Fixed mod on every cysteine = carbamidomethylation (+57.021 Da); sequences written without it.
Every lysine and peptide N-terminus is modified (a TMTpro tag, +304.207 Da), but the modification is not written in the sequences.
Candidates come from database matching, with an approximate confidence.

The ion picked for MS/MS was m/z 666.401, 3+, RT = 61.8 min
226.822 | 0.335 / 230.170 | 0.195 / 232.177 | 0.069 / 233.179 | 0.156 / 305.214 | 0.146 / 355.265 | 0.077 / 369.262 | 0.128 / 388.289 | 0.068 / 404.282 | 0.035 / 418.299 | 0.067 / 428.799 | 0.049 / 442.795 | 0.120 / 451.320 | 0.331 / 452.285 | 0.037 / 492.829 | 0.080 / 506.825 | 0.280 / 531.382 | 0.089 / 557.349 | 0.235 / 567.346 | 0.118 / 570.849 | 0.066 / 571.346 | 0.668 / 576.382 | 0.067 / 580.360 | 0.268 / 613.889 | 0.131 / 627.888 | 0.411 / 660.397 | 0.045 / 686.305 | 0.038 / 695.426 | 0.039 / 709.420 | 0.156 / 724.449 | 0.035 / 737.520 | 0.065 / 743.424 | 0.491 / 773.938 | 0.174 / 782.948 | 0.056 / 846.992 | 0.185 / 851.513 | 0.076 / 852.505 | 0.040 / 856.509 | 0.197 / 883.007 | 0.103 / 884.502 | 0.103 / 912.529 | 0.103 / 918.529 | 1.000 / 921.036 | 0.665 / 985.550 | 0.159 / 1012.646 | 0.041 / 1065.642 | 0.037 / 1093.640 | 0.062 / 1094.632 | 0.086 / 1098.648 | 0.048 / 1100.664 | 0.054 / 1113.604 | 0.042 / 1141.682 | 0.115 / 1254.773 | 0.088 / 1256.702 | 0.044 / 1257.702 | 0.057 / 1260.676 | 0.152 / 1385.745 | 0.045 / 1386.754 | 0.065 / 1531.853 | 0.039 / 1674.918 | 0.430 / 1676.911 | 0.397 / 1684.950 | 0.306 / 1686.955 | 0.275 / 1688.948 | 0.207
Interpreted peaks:
y1 +K: 451.32
y2 +E: 580.36
y3 +Y: 743.42
y4 +I: 856.51
y5 +E: 985.55
y6 +Q: 1113.60
y7 +F: 1260.68
b1 +K: 737.52
b1++: 369.26
b2++ +F: 442.80
b3 +Q: 1012.65
b3++: 506.83
b4 +E: 1141.68
b4++: 571.35
b5 +I: 1254.77
b5++: 627.89
b6++ +Y: 709.42
b7++ +E: 773.94
precursor-H2O+++: 660.40
whole tag: 305.21
Rank 1: KFQEIYEK
Probability: 0.99
Not ruled out: none in contention
Modified residues: only the fixed ones
Molecular formula: C75[13C]21H152N14[15N]6O24
Monoisotopic mass: 1996.1815 Da
Intensity explained: 39%
Bonds covered: 7 of 7
Source protein: Acetyl-CoA acyltransferase (Bd1835, Q6MM13)
Protein positions: 131-138
Neutral mass: 1996.181 Da
Order taken from the database: none

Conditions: Species sampled: Bdellovibrio bacteriovorus HD100. The digestion used trypsin. MS/MS acquired on Orbitrap Fusion Lumos.